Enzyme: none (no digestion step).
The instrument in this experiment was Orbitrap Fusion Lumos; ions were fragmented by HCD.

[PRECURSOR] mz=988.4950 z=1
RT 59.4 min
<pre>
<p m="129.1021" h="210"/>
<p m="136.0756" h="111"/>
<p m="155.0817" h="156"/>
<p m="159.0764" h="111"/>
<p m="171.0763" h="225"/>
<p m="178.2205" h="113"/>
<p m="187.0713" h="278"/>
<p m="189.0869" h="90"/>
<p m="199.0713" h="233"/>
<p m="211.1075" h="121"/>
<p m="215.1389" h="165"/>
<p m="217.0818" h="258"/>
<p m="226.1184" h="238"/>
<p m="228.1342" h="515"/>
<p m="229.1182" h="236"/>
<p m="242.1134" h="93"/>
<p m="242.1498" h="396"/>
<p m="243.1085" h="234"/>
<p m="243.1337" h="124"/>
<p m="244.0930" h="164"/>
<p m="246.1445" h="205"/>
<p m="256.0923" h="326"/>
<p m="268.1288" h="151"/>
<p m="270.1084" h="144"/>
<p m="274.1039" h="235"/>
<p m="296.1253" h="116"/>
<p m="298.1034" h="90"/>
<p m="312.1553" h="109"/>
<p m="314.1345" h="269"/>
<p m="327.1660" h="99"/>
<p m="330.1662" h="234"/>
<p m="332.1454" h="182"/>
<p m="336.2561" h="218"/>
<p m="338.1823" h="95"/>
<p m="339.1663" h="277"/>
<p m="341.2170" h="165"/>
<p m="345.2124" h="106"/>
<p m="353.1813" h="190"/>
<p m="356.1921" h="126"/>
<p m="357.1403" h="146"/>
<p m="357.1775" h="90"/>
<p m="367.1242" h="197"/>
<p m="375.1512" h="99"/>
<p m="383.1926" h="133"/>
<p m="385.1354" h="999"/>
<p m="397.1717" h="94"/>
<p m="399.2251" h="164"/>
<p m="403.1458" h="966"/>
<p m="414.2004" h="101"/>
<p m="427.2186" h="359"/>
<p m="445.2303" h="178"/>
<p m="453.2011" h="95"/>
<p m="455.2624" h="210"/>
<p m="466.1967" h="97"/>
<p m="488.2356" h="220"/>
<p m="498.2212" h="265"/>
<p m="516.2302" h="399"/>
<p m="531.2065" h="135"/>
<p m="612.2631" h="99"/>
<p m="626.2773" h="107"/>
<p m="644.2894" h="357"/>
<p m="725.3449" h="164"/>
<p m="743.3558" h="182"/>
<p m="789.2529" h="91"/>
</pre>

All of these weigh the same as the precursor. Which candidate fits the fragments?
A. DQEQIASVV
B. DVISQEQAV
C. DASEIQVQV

C, which is DASEIQVQV.

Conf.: 99%
Marked peaks: b4-18 (385.1354), b4 (403.1458), y2-18 (228.1342), b5 (516.2302), b6 (644.2894), b2 (187.0713), b5-18 (498.2212), b3 (274.1039), internal SEI (330.1662), a5 (488.2356), y4-18 (455.2624), y2 (246.1445), b7 (743.3558), internal IQV (341.2170), b7-18 (725.3449), internal QVQ (356.1921), a2 (159.0764), internal SEI-18 (312.1553), b6-18 (626.2773), y3 (345.2124), a4 (375.1512)